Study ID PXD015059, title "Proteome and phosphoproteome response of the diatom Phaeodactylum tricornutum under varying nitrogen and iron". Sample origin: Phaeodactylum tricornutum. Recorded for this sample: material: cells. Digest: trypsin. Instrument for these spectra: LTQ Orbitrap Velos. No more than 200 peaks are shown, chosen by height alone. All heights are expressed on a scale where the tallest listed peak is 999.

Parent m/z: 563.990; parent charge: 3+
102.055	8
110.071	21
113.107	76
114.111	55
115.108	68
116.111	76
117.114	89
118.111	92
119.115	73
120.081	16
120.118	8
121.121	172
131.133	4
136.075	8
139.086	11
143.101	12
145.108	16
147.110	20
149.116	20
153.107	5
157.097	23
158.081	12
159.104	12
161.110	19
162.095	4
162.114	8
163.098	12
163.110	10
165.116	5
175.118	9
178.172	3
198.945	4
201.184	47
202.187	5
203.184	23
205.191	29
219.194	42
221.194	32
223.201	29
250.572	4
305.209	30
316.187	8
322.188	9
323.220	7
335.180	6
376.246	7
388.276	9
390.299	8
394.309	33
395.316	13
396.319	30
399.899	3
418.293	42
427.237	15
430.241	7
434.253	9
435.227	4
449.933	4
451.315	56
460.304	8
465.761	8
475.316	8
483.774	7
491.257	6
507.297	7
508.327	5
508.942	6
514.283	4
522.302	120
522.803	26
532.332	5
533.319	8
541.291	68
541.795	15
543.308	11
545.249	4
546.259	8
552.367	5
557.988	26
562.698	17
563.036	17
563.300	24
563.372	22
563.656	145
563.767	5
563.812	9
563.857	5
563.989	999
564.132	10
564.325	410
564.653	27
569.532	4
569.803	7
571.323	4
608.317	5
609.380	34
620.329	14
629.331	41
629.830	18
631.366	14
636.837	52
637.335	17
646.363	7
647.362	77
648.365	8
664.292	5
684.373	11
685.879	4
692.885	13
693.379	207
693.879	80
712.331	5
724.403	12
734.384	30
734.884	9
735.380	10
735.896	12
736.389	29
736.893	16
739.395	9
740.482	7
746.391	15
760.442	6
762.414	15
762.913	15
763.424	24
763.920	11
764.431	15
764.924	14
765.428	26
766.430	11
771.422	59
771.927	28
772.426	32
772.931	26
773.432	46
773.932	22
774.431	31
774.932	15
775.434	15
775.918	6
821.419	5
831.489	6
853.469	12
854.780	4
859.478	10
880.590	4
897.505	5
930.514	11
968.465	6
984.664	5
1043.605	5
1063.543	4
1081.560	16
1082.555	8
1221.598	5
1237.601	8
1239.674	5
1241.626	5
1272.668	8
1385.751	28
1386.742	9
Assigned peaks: 451.315 y1 +K[iTRAQ8plex], 552.367 y2 +T, 609.380 y3 +G, 746.391 y4 +D[Cation:Na], 859.478 y5 +L, 430.241 y5++, 930.514 y6 +A, 465.761 y6++, 1043.605 y7 +I, 522.302 y7++, 608.317 y9++ +GD, 1272.668 y10 +G, 636.837 y10++, 418.293 b1 +[iTRAQ8plex]-L, 475.316 b2 +G, 532.332 b3 +G, 647.362 b4 +D, 760.442 b5 +I, 831.489 b6 +A, 1081.560 b8 +LD[Cation:Na], 390.299 a1, 557.988 p-H2O+++, 563.989 p+++, 305.209 cleaved tag, 113.107 tag reporter, 114.111 tag reporter, 115.108 tag reporter, 116.111 tag reporter, 117.114 tag reporter, 118.111 tag reporter, 119.115 tag reporter, 120.118 tag reporter, 121.121 tag reporter, 522.803 y7++ 13C, 564.325 p+++ 13C, 637.335 y10++ 13C, 648.365 b4 13C, 1082.555 b8 13C
Peptide matches:
  [iTRAQ8plex]-LGGDIALDGTK[iTRAQ8plex] and a sodium ion in place of a proton (+21.982 Da), position not fixed by the fragments, probability 90%
Protein match: Fucoxanthin-chlorophyll a-c binding protein B, chloroplastic (FCPB, Q08585)
Protein positions: 90-100
Observed mass: 1688.948 Da